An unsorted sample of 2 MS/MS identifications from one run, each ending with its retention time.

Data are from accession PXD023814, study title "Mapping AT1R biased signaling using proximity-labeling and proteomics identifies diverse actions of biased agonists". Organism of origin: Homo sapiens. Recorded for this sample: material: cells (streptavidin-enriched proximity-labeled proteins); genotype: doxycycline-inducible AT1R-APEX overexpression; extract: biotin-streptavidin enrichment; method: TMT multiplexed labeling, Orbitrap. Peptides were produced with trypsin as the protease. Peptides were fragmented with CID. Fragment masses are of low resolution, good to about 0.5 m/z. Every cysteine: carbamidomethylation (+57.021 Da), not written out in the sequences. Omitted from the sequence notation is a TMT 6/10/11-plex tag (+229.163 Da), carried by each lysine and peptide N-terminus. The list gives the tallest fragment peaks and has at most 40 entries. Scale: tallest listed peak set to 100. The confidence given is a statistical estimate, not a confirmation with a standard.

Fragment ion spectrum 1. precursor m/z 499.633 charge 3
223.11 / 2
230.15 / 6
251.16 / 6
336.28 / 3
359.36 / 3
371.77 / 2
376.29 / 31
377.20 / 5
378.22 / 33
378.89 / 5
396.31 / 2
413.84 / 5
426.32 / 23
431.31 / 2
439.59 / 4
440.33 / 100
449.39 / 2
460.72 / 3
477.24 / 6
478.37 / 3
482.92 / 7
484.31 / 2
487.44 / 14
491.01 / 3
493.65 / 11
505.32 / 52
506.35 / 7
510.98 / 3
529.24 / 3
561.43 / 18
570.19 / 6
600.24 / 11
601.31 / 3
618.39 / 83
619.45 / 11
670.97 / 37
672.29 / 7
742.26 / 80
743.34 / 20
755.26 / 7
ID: EVAAAAHLEK
Match confidence: 99%
Identified fragments:
m/z 336.28: b5++
m/z 371.77: b6++
m/z 376.29: y1+
m/z 377.20: y1+ isotope
m/z 378.22: y4++
m/z 413.84: y5++
m/z 440.33: b7++
m/z 449.39: y6++
m/z 493.65: prec-H2O+++
m/z 505.32: y2+
m/z 506.35: y2+ isotope
m/z 529.24: b3+
m/z 561.43: b9++
m/z 600.24: b4+
m/z 618.39: y3+
m/z 619.45: y3+ isotope
m/z 742.26: b6+
m/z 743.34: b6+ isotope
m/z 755.26: y4+
RT: 7.3 min

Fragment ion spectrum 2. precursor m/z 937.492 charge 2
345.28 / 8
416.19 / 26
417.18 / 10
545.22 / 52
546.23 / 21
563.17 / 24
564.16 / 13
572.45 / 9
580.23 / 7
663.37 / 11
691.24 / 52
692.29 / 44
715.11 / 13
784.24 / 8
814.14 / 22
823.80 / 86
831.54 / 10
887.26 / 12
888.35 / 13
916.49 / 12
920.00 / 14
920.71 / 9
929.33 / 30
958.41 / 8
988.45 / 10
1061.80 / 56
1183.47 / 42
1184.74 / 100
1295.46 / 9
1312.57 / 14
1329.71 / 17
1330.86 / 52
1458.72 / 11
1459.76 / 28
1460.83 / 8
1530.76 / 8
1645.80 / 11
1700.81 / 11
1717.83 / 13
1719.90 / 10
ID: WFQPVANAADAEAVR
Match confidence: 99%
Identified fragments:
m/z 345.28: y3+
m/z 416.19: b1+
m/z 417.18: b1+ isotope
m/z 545.22: y5+
m/z 546.23: y5+ isotope
m/z 563.17: b2+
m/z 663.37: a3+
m/z 691.24: b3+
m/z 784.24: y8-H2O+
m/z 887.26: b5+
m/z 916.49: y9+
m/z 929.33: prec-NH3++
m/z 958.41: b6+
m/z 1183.47: y12+
m/z 1312.57: b10-NH3+
m/z 1329.71: b10+
m/z 1458.72: y14+
RT: 27.8 min